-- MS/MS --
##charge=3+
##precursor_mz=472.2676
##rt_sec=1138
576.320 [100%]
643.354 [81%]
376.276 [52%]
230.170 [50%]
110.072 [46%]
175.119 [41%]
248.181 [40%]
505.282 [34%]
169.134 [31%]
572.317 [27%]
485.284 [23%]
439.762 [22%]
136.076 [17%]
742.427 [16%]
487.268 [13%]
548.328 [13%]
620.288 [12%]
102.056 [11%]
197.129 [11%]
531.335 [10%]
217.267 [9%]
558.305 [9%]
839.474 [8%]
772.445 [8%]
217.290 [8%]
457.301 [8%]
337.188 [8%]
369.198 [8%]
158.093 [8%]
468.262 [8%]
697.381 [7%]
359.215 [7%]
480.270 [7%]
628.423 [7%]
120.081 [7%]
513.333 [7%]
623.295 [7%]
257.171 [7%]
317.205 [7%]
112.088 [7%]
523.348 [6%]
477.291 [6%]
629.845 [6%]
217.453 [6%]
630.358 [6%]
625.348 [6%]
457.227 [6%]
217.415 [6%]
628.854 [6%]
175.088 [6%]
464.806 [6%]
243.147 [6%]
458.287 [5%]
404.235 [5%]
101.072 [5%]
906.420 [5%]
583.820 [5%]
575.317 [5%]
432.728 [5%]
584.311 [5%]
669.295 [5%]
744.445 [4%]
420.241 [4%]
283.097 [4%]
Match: (+229.16)-SSTAPVASPNVR
Probability correct: 99%
Other possibilities: none close
Molecular formula: C57[13C]4H104N17[15N]O20
Calculated mass: 1413.7779 Da
Precursor error: +2.2 ppm
Bond coverage: 9 of 11
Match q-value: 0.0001
Residues the ladder does not order: P9-V11
Fragment matches: 112.09: R-NH3 immonium, 158.09: y(1)-NH3, 169.13: int. PV-CO, 175.12: y(1), 197.13: int. PV, 230.17: intact tag, 243.15: y(4)^2+, 317.21: b(1), 404.24: b(2), 420.24: y(8)^2+, 468.26: y(4)-NH3, 477.29: a(3), 485.28: y(4), 487.27: b(3)-H2O, 505.28: b(3), 548.33: a(4), 558.31: b(4)-H2O, 572.32: y(5), 576.32: b(4), 625.35: y(6)-H2O, 643.35: y(6), 742.43: y(7), 744.45: a(6), 772.45: b(6), 839.47: y(8)

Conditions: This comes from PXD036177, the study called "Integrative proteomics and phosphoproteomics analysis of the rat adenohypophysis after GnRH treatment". The sample comes from Rattus norvegicus. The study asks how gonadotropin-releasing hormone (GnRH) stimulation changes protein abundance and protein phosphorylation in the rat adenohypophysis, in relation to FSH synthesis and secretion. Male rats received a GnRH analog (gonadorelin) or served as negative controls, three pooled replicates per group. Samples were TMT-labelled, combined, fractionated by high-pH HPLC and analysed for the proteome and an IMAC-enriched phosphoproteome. Conditions of this sample: material: adenohypophysis; multiplexed conditions: negative control and GnRH (gonadorelin) treated. enzyme=trypsin. Instrument = Q Exactive HF; fragmentation = HCD.